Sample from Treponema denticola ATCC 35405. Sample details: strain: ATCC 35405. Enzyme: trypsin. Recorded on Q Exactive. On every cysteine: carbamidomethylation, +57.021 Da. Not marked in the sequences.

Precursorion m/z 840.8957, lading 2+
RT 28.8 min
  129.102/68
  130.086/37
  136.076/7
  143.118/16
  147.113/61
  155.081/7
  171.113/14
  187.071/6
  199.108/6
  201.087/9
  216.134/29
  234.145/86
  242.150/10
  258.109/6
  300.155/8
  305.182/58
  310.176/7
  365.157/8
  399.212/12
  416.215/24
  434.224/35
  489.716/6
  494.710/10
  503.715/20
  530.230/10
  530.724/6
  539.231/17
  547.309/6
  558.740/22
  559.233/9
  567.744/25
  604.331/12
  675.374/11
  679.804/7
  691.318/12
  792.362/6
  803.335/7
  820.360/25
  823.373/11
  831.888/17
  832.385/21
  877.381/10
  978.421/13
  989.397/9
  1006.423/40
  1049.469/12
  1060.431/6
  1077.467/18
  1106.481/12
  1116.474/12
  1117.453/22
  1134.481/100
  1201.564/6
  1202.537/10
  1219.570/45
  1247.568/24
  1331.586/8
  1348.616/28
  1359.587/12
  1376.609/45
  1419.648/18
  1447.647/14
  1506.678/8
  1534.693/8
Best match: QNRYEEGEAGIEASK
Assignment confidence: secure
Runners-up: none found
Modified residues: none
Chemical formula: C69H109N21O28
Calculated monoisotopic mass: 1679.7751 Da
Precursor error: +1.0 ppm
Bond coverage: 11 of 14
Measured neutral mass: 1679.777 Da
Residues whose order the peaks leave open: Q1-R3, Y4-E5
Explained peaks:
m/z 1134.481: b10
m/z 234.145: y2
m/z 129.102: y1-H2O
m/z 147.113: y1
m/z 305.182: y3
m/z 1376.609: b12
m/z 1219.570: a11
m/z 1006.423: b8
m/z 130.086: y1-NH3
m/z 434.224: y4
m/z 216.134: y2-H2O
m/z 1348.616: a12
m/z 820.360: b6
m/z 567.744: b10++
m/z 1247.568: b11
m/z 416.215: y4-H2O
m/z 1117.453: b10-NH3
m/z 558.740: b10-H2O++
m/z 832.385: precursor-NH3++
m/z 503.715: b8++
m/z 1419.648: a13
m/z 1077.467: b9
m/z 831.888: precursor-H2O++
m/z 539.231: b9++
m/z 143.118: internal-GI-CO
m/z 171.113: internal-GI
m/z 1447.647: b13
m/z 1359.587: b12-NH3
m/z 1106.481: a10
m/z 399.212: b3
m/z 691.318: b5
m/z 604.331: y6
m/z 1116.474: b10-H2O
m/z 1049.469: a9
m/z 675.374: y7
m/z 877.381: b7
m/z 494.710: b8-H2O++
m/z 242.150: internal-AGI
m/z 530.230: b9-H2O++
m/z 989.397: b8-NH3
m/z 559.233: b10-NH3++
m/z 201.087: internal-EA
m/z 300.155: internal-GIE
m/z 803.335: b6-NH3
m/z 136.076: imm. Y
m/z 679.804: b12-H2O++
m/z 792.362: a6
m/z 187.071: internal-EG
m/z 547.309: y5
m/z 1060.431: b9-NH3
m/z 258.109: internal-GEA
m/z 530.724: b9-NH3++